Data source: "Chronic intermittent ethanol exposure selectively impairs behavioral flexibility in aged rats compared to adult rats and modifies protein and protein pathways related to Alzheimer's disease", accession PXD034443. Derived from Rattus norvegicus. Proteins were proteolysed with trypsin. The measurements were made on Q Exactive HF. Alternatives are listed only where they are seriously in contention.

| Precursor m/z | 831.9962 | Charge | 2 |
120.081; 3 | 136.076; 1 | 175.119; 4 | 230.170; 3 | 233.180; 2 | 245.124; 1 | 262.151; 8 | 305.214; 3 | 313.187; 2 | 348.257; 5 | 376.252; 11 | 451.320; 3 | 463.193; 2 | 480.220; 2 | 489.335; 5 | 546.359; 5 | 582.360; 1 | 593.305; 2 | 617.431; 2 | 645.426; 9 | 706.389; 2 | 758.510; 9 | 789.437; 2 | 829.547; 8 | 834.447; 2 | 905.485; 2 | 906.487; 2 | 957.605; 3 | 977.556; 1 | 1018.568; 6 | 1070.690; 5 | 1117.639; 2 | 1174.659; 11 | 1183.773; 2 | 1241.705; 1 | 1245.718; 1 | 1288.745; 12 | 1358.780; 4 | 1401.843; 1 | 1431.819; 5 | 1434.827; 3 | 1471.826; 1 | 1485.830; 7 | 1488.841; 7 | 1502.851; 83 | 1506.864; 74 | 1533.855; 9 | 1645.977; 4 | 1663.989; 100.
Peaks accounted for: 376.252 is b1 | 1174.659 is y10 | 645.426 is b4 | 758.510 is b5 | 829.547 is b6 | 262.151 is y2 | 1018.568 is y8 | 348.257 is a1 | 1070.690 is b8 | 546.359 is b3 | 489.335 is b2 | 175.119 is y1 | 957.605 is b7 | 305.214 is whole tag | 1183.773 is b9 | 1117.639 is y9 | 480.220 is y3 | 905.485 is y7 | 834.447 is y6 | 313.187 is internal LAQ | 617.431 is a4 | 593.305 is y4 | 706.389 is y5 | 463.193 is y3-NH3 | 245.124 is y2-NH3 | 1401.843 is b10
First choice: [TMTpro]-ALGVLAQLIW[Dioxidation]SR (probable)
Calculated mass: 1661.9789 Da; Explained intensity: 25%; Cleavages seen: 11 of 11; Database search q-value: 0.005